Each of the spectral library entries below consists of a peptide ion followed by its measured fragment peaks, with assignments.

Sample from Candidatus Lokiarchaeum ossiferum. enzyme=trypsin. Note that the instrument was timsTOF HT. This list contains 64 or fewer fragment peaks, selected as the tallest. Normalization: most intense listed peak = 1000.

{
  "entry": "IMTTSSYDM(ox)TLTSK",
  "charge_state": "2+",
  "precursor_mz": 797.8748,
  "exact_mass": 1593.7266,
  "msms": [[199.069, 216], [335.181, 239], [346.180, 245, "b3"], [429.218, 248, "b4-H2O"], [434.170, 151], [439.140, 227], [470.162, 177], [478.119, 161], [506.710, 151], [518.750, 1000], [519.299, 200], [550.243, 205], [553.753, 186], [558.809, 346], [568.220, 164], [568.734, 189], [579.267, 213], [582.249, 192], [596.301, 158], [600.333, 198], [603.808, 178], [616.782, 173, "y11-NH3(2+)"], [625.268, 163], [625.778, 202], [635.805, 194], [650.810, 210], [656.299, 168], [657.797, 150], [666.790, 151, "y12-H2O(2+)"], [666.836, 148], [675.814, 150, "y12(2+)"], [676.811, 281], [678.088, 150], [682.362, 157], [684.276, 156], [692.808, 175], [700.651, 232], [726.292, 205], [741.325, 202, "y13(2+)"], [766.349, 244, "b7-H2O"], [767.335, 171], [770.343, 170], [779.859, 473], [785.343, 164], [788.075, 163], [788.573, 308], [789.362, 761, "p-NH3(2+)"], [791.010, 172], [791.680, 149], [811.383, 180, "y7"], [901.497, 162], [957.994, 214], [967.932, 180], [974.454, 148, "y8"], [1036.497, 468], [1037.495, 489], [1050.474, 177], [1059.971, 166], [1061.471, 324, "y9"], [1062.483, 547], [1148.514, 615, "y10"], [1250.560, 297], [1350.609, 545, "y12"], [1351.608, 689, "y12 iso1"]]
}
Probability correct: 99%

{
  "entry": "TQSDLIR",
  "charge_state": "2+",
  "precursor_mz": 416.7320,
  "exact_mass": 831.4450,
  "msms": [[215.141, 32], [288.196, 28], [289.200, 32], [296.092, 31], [316.138, 48], [316.150, 28, "int SDL"], [320.130, 25], [330.179, 31], [353.161, 27], [354.093, 41], [357.197, 74, "y6-H2O(2+)"], [368.682, 52], [374.743, 49], [377.343, 21], [377.678, 24], [377.687, 86], [380.194, 23], [382.165, 26], [385.213, 34], [399.216, 52], [401.237, 23], [401.286, 358, "y3"], [401.296, 30], [407.722, 113, "p-H2O(2+)"], [408.190, 28], [411.182, 22], [426.255, 20], [427.135, 29], [427.194, 28], [432.179, 25, "b4"], [460.284, 20], [474.193, 22], [482.298, 20], [483.204, 22], [502.220, 36], [516.312, 237, "y4"], [523.388, 20], [530.182, 24], [532.272, 33], [546.290, 32], [554.258, 25], [554.267, 26], [571.294, 37], [572.262, 41], [585.332, 51, "y5-H2O"], [586.323, 52, "y5-NH3"], [589.322, 32], [603.317, 27], [603.347, 1000, "y5"], [668.421, 32], [670.279, 37], [714.380, 345, "y6-NH3"], [715.397, 23], [716.372, 31], [716.396, 32], [718.327, 72], [718.351, 23], [718.361, 59], [731.389, 49], [731.403, 29, "y6"], [731.413, 83], [731.424, 37], [744.402, 22], [797.479, 25]]
}
Probability correct: 95%

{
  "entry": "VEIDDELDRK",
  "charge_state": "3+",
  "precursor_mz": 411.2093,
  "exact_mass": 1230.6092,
  "msms": [[286.178, 54], [303.215, 47, "y2"], [311.183, 61], [313.136, 52], [313.162, 47], [326.137, 51], [340.144, 84], [355.211, 55], [361.675, 67], [364.711, 68], [373.189, 76], [393.149, 49], [394.143, 61], [403.181, 56], [403.228, 52], [403.744, 65], [405.891, 52], [409.169, 89], [418.235, 103, "y3"], [428.191, 47], [434.252, 48], [435.263, 50], [436.702, 48, "y7-H2O(2+)"], [439.228, 49], [445.708, 98], [445.720, 150, "y7(2+)"], [463.241, 71], [484.252, 57], [485.242, 52], [487.250, 56], [491.190, 48], [494.308, 57], [499.327, 52], [499.345, 64], [502.253, 186, "y8(2+)"], [509.308, 102], [511.839, 64], [531.311, 52], [531.325, 311, "y4"], [532.320, 83], [557.769, 250, "y9-H2O(2+)"], [566.785, 116, "y9(2+)"], [567.277, 56], [572.262, 47, "b5"], [578.296, 72], [578.312, 48], [586.367, 72], [588.209, 49], [598.335, 52], [606.309, 92], [620.306, 48], [621.327, 48], [660.290, 52], [660.363, 478, "y5"], [687.404, 50], [701.292, 74, "b6"], [762.324, 98], [762.343, 47], [775.392, 272, "y6"], [776.413, 117], [872.403, 109, "y7-H2O"], [890.420, 1000, "y7"], [890.451, 94], [891.406, 112]]
}
Probability correct: 99%